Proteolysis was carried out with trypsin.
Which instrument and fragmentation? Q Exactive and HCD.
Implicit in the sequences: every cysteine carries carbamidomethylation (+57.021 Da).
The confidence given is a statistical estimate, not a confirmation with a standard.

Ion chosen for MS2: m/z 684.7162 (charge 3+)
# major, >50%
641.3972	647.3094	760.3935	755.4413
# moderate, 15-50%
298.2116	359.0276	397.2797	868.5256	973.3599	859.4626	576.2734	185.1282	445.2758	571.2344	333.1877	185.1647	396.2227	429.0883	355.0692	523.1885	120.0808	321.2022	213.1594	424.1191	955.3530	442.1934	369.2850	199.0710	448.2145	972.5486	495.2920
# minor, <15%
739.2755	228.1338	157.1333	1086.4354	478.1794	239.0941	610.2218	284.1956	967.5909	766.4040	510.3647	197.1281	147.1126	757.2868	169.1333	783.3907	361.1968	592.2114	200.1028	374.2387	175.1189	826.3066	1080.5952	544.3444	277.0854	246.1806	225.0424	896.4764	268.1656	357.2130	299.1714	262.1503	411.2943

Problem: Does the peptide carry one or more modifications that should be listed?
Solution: None.

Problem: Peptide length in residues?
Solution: Its length is 19 residues.

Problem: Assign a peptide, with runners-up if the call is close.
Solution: LALVIPTNEELVIAQDASR
Probability correct: 99%

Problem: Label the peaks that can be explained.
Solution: y6 at 647.3094, y7 at 760.3935, b3 at 298.2116, b4 at 397.2797, y8 at 859.4626, y5 at 576.2734, b2 at 185.1282, internal PTNEE at 571.2344, y3 at 333.1877, internal PTNE at 442.1934, a4 at 369.2850, y4 at 448.2145, y9 at 972.5486, a2 at 157.1333, internal ALV at 284.1956, b5 at 510.3647, y1 at 175.1189, b10 at 1080.5952, y2 at 262.1503

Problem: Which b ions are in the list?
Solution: b2, b3, b4, b5 and b10.

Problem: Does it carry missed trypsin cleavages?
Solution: Zero missed sites.

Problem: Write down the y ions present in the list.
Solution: y1, y2, y3, y4, y5, y6, y7, y8 and y9.

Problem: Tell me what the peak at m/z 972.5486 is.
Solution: mz=972.5486; ion=y9; description=the last 9 residues (LVIAQDASR), charge 1+